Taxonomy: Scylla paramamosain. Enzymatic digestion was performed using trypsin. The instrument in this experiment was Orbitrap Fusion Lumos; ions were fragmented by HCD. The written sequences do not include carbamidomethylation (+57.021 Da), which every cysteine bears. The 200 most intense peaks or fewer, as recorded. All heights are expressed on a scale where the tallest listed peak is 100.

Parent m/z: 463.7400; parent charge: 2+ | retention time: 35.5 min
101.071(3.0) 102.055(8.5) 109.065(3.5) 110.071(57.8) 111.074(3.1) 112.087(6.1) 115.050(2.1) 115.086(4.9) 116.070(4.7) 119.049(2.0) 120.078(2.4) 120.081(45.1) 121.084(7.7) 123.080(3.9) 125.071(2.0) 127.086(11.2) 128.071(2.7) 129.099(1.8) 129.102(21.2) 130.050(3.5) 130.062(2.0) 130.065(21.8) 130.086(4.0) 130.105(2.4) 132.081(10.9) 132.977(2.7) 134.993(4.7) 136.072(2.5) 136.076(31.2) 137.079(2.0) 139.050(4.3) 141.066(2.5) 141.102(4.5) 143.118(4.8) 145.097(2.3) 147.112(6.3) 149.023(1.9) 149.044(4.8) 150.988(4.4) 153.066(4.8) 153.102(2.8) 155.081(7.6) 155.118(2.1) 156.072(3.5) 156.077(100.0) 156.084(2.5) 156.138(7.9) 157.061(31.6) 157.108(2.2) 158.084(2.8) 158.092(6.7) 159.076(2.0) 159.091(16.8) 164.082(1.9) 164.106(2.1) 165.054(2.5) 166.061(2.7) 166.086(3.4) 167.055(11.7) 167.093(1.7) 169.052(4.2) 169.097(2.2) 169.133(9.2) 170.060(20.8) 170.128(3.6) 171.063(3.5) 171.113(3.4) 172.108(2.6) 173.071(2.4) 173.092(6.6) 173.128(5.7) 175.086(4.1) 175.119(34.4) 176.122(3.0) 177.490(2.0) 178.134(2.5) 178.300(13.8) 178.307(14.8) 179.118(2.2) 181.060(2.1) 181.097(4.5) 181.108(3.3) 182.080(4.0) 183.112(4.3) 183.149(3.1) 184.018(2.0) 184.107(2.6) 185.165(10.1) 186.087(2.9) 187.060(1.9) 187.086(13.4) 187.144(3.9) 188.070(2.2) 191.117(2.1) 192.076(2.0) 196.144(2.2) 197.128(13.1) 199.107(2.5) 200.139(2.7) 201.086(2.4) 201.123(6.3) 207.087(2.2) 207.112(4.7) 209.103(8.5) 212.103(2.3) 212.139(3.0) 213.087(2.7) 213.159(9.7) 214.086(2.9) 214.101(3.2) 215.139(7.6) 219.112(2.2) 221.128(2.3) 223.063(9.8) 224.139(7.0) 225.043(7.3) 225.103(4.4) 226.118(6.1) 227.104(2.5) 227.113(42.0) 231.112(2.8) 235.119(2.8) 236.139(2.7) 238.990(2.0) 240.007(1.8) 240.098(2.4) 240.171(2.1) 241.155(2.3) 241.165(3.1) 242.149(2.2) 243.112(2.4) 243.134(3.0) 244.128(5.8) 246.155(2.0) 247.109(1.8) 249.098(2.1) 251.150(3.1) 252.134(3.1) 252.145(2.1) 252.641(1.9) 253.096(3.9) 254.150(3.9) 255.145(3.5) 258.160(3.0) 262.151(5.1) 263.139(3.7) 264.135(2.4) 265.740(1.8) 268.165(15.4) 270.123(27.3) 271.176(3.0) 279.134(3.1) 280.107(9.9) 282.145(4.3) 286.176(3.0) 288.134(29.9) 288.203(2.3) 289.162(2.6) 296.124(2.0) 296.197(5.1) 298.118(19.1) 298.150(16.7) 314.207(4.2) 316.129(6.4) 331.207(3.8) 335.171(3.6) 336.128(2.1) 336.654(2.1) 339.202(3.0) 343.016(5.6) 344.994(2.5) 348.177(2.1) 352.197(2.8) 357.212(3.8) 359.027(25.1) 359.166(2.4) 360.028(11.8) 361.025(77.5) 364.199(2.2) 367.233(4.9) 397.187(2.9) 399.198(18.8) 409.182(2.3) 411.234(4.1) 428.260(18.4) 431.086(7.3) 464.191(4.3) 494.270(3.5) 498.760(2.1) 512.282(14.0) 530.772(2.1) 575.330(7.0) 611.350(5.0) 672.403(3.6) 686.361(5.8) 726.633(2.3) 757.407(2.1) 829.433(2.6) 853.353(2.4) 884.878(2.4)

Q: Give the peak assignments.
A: 156.077 y(1), 227.113 y(2), 298.150 y(3), 399.198 y(4), 512.282 y(5), 611.350 y(6), 316.129 b(2), 209.103 y(2)-H2O, 494.270 y(5)-H2O, 298.118 b(2)-H2O, 397.187 b(3)-H2O, 102.055 a(1), 288.134 a(2), 226.118 internal TAA-H2O, 244.128 internal TAA, 268.165 internal LTA-H2O, 286.176 internal LTA, 296.197 internal VLT-H2O, 314.207 internal VLT, 357.212 internal LTAA, 110.071 imm. H, 159.091 imm. W, 111.074 imm. H 13C

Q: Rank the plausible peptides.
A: EWVLTAAH - 0.99

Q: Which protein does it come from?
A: Peptidase S1 domain-containing protein (O3P69_014856, A0AAW0TZH5), residues 415 to 422; the same sequence is also encoded elsewhere (other genes: 7).

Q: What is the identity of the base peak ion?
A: The m/z 156.077 peak is y(1), meaning the last residue (H), charge 1+.

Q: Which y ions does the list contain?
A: y1, y2, y3, y4, y5 and y6.

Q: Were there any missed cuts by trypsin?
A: No missed cleavages.